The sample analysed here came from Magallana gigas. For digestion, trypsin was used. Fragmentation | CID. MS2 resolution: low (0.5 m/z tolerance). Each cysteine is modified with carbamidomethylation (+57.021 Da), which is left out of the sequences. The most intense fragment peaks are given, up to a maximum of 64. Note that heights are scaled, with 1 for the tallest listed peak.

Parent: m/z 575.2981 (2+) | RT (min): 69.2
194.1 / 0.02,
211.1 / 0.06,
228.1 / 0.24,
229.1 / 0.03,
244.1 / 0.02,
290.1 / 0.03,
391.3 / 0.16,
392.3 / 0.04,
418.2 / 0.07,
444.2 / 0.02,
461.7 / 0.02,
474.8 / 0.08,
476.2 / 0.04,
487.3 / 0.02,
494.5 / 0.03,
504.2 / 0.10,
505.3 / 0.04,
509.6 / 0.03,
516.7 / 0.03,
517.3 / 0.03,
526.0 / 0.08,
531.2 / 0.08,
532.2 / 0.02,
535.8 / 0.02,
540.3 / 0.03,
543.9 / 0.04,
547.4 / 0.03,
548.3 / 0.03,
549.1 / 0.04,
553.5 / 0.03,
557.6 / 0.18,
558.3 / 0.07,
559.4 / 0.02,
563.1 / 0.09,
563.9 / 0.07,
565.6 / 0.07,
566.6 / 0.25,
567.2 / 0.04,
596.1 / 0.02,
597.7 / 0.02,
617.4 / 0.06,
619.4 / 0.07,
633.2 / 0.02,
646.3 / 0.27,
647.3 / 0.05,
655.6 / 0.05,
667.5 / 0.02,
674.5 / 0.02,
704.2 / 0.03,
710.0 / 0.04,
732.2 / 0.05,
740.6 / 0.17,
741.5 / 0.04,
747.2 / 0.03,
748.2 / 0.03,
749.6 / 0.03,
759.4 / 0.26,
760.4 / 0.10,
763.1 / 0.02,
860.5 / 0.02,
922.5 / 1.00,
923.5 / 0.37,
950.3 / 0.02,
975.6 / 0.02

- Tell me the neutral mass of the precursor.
  1148.582 Da, which is the difference m/z − 1.00728 multiplied by 2.

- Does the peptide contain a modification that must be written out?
  No, none.

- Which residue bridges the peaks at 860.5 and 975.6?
  The separation is 115.1, consistent with aspartate (D) at residue mass 115.0.

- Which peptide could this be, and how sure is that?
  VQYIDLQDR
Confidence: very high

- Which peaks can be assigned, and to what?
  {"290.1": "y2", "418.2": "y3", "531.2": "y4", "646.3": "y5", "759.4": "y6", "922.5": "y7", "526.0": "y8++", "228.1": "b2", "391.3": "b3", "504.2": "b4", "619.4": "b5", "860.5": "b7", "975.6": "b8", "211.1": "b2-NH3", "487.3": "b4-NH3", "566.6": "p-H2O++", "392.3": "b3 iso1", "505.3": "b4 iso1", "532.2": "y4 iso1", "647.3": "y5 iso1", "760.4": "y6 iso1", "923.5": "y7 iso1"}

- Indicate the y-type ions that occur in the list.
  y2, y3, y4, y5, y6, y7 and y8.

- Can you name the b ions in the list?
  b2, b3, b4, b5, b7 and b8.